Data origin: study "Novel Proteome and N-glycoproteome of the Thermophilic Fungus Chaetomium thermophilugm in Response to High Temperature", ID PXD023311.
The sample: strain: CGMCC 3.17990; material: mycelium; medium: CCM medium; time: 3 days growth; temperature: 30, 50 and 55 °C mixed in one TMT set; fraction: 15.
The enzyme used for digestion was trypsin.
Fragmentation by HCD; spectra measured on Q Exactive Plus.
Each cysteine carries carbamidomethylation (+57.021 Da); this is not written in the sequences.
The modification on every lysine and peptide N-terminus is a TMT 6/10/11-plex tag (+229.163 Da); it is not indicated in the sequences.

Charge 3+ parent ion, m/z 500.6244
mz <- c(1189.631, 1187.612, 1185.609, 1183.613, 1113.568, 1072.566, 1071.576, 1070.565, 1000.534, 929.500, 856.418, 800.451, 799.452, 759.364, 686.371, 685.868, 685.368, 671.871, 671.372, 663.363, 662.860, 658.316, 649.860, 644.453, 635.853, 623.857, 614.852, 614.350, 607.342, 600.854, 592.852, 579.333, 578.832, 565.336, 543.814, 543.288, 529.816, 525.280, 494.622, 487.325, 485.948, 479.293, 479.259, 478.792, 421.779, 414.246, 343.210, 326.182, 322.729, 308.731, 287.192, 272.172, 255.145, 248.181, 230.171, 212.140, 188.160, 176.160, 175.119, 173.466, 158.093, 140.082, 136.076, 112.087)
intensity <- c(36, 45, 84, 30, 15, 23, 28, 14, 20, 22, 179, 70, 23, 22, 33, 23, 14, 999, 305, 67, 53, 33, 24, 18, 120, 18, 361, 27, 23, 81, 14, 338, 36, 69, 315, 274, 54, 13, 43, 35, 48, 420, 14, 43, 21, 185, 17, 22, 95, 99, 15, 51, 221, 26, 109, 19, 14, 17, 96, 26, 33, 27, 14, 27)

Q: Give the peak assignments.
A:
175.119,y1 +R
272.172,y2 +P
343.210,y3 +A
414.246,y4 +A
543.288,y5 +E
658.316,y6 +D
759.364,y7 +T
856.418,y8 +P
607.342,y9++ +K
287.192,b1 +G
644.453,b2 +K
322.729,b2++
421.779,b4++ +PT
479.293,b5++ +D
543.814,b6++ +E
579.333,b7++ +A
614.852,b8++ +A
158.093,y1-NH3
255.145,y2-NH3
326.182,y3-NH3
525.280,y5-H2O
494.622,precursor-H2O+++
112.087,Imm-R-NH3
230.171,cleaved tag

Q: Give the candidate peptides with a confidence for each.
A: GKPTDEAAPR
Estimated confidence: 0.99

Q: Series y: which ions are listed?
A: y1, y2, y3, y4, y5, y6, y7, y8 and y9.

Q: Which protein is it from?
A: Hyaluronan/mRNA-binding protein domain-containing protein (CTHT_0022330, G0S428, Chaetomium thermophilum), residues 77 to 86.

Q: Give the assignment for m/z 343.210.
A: Assignment for m/z 343.210: y3, i.e. the last 3 residues (APR), charge 1+.